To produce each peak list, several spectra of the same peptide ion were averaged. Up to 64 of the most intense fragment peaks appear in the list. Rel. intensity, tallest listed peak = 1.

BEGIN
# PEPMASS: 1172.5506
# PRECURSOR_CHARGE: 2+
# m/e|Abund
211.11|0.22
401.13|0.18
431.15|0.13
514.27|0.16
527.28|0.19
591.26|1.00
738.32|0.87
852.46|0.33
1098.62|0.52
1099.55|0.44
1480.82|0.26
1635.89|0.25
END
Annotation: 401.13 (b5-17), 591.26 (y7), 738.32 (y8), 1635.89 (y17)
Candidates, best first: {"SGGESSGFGVDDDLGILFGGATTGK": "toss-up, 60%"}

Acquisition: The origin of the sample is Zea mays. Fragmentation | HCD. Fragments were measured at unit resolution, so match them within 0.5 m/z.